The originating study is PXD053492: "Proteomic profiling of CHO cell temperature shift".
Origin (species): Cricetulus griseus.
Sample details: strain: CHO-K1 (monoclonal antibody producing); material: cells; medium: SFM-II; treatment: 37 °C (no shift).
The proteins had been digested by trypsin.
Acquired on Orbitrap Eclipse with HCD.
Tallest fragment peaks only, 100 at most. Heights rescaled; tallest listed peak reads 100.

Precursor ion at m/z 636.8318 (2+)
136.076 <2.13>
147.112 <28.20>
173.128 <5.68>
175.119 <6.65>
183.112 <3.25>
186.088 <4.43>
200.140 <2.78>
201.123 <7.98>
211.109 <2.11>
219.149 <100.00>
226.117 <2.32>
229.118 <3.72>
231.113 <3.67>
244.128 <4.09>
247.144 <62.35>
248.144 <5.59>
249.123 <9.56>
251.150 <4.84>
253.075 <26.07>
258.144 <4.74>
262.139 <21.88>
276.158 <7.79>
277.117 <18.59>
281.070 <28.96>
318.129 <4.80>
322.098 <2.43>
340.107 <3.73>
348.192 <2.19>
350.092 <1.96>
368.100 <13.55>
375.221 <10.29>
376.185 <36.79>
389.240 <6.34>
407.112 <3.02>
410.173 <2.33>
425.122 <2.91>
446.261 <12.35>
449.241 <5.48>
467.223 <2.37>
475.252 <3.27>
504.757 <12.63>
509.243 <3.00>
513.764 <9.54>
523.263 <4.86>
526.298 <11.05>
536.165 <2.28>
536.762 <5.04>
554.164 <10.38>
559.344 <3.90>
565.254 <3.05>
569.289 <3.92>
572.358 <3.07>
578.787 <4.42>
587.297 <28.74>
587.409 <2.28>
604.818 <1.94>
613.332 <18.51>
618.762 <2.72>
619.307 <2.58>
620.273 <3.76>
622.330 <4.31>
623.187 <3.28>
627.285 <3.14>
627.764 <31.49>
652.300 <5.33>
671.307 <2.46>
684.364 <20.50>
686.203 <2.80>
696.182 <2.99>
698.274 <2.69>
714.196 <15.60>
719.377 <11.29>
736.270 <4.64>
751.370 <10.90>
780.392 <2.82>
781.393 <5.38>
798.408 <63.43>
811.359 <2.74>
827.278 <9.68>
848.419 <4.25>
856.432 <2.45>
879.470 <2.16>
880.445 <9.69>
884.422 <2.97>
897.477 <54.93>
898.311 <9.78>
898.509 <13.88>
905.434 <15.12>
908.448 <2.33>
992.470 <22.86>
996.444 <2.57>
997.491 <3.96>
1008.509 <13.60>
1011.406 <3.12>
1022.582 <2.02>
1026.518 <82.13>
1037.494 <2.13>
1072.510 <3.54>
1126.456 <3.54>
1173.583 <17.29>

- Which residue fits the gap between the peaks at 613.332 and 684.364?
  They sit 71.032 apart, and that matches alanine (A) (residue mass 71.037).

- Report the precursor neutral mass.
  With 1.00728 as the proton mass, (m/z − 1.00728) × 2 = 1271.649 Da.

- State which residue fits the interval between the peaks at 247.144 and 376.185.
  The spacing comes out at 129.041. That corresponds to glutamate (E), residue mass 129.043.

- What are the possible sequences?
  1. VFEVNASHLEK | 0.99

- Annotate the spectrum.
  m/z 147.112: y1
m/z 276.158: y2
m/z 389.240: y3
m/z 526.298: y4
m/z 613.332: y5
m/z 684.364: y6
m/z 798.408: y7
m/z 897.477: y8
m/z 449.241: y8++
m/z 1026.518: y9
m/z 513.764: y9++
m/z 1173.583: y10
m/z 587.297: y10++
m/z 247.144: b2
m/z 376.185: b3
m/z 475.252: b4
m/z 884.422: b8
m/z 258.144: y2-H2O
m/z 780.392: y7-H2O
m/z 879.470: y8-H2O
m/z 880.445: y8-NH3
m/z 1008.509: y9-H2O
m/z 504.757: y9-H2O++
m/z 578.787: y10-NH3++
m/z 219.149: a2
m/z 348.192: a3
m/z 856.432: a8
m/z 186.088: internal-NA
m/z 201.123: internal-EV-CO
m/z 211.109: internal-EV-H2O
m/z 229.118: internal-EV
m/z 249.123: internal-FE-CO
m/z 251.150: internal-HL
m/z 277.117: internal-FE
m/z 467.223: internal-SHLE

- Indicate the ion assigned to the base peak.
  What appears at m/z 219.149 is a2, namely the first 2 residues (VF), charge 1+, minus CO.